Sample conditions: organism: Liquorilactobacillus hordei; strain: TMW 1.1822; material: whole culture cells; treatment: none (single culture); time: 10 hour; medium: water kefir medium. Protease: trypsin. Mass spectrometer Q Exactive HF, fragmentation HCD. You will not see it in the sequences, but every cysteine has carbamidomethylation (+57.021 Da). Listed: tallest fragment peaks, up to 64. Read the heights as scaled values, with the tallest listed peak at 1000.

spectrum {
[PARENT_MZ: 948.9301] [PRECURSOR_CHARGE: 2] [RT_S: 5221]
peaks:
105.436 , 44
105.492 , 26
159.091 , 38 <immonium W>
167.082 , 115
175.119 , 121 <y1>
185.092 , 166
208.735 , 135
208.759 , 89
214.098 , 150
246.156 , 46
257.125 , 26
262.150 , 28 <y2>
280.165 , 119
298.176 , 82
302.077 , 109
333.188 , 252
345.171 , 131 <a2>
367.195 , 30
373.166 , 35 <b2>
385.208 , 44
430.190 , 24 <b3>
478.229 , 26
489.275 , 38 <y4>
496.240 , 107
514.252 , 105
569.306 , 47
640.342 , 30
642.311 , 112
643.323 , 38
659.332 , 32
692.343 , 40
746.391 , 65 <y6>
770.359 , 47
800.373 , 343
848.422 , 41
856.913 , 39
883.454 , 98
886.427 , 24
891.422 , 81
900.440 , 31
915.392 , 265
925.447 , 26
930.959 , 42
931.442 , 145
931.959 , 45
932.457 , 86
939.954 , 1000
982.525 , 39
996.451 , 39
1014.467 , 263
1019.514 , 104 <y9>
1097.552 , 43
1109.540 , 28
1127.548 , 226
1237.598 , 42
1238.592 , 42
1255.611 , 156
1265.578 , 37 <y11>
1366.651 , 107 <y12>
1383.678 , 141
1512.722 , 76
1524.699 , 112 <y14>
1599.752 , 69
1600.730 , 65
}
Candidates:
1. WWGTTDMSSVQELNSR (probable)
Mods: none | Formula: C81H121N23O28S | Matched intensity: 13% | Bonds covered: 9 of 15 | Observed mass: 1895.846 Da